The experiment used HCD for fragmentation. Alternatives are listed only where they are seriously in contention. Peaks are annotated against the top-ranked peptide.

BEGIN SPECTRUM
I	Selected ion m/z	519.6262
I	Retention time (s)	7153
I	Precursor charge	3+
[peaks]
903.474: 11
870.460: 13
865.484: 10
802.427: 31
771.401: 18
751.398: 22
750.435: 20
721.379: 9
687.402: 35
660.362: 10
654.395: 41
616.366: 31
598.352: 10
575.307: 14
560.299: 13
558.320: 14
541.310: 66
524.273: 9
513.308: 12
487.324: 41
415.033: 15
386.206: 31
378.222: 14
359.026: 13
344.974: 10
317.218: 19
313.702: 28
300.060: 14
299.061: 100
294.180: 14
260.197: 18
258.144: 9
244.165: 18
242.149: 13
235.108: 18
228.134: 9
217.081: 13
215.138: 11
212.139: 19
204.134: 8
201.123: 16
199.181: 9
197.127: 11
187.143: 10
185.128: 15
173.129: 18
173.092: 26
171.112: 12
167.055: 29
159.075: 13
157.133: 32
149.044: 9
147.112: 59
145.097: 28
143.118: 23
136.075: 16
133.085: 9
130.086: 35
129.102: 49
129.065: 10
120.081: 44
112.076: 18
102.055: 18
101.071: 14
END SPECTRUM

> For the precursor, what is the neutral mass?
1555.857 Da, calculated as (m/z − 1.00728) × 3.

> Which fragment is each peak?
{"y1 +K": 147.112, "y2 +L": 260.197, "y3 +G": 317.218, "y5 +GL": 487.324, "y5 2+": 244.165, "y6 +E": 616.366, "y7 +A": 687.402, "y8 +D": 802.427, "y9 +T": 903.474, "b2 +AL": 185.128, "b5 +RAE": 541.310, "b6 +I": 654.395, "b7 2+ +T": 378.222, "b8 +D": 870.460, "y1-H2O": 129.102, "y1-NH3": 130.086, "y6-H2O": 598.352, "a2": 157.133, "int GLG": 228.134, "imm E": 102.055}

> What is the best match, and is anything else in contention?
ALRAEITDAEGLGLK - 99%

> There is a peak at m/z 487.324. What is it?
The peak at m/z 487.324 comes from y5, that is, the last 5 residues (GLGLK), charge 1+.

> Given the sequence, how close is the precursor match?
Calculation gives m/z 519.6263, hence an error of -0.1 ppm.